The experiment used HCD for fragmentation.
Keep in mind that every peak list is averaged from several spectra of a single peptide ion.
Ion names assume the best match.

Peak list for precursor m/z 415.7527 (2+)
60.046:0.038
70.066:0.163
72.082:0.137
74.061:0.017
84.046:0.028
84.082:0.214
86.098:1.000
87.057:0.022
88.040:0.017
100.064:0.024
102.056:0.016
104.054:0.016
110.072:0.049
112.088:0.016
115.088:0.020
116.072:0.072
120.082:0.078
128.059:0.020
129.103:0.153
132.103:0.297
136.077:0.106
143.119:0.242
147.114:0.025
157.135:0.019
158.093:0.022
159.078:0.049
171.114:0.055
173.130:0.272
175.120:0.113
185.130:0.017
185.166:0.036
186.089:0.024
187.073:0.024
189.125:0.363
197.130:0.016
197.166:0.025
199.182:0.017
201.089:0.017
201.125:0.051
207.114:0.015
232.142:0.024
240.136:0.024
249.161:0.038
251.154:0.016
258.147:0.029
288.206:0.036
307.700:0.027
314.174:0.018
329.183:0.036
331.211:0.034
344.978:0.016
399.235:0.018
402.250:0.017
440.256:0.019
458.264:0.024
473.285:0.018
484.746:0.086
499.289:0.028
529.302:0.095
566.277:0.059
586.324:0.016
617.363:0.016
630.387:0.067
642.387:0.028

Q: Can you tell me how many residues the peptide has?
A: Its length is 8 residues.

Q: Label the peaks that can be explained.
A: 86.098 -> immonium L/I | 189.125 -> y2 | 132.103 -> y1 | 173.130 -> a2 | 84.082 -> immonium K-NH3 | 529.302 -> b5 | 630.387 -> y6 | 171.114 -> y2-H2O | 201.125 -> b2 | 60.046 -> a1 | 329.183 -> int(KEA) | 258.147 -> int(KE) | 84.046 -> immonium E-H2O | 642.387 -> b6 | 240.136 -> int(KE-H2O) | 458.264 -> b4 | 440.256 -> b4-H2O | 157.135 -> int(AI-CO) | 314.174 -> int(EAI) | 185.130 -> int(AI) | 201.089 -> int(EA) | 102.056 -> immonium E

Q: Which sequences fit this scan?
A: SLKEAIGL
Estimated confidence: 99%

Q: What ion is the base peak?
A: The peak at m/z 86.098 belongs to immonium L/I, i.e. the immonium ion of leucine or isoleucine.

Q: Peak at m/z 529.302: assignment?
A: The annotation at m/z 529.302 is b5, which stands for the first 5 residues (SLKEA), charge 1+.

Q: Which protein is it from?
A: Transcriptional regulatory protein BtsR (btsR, P0AFT5), residues 232 to 239.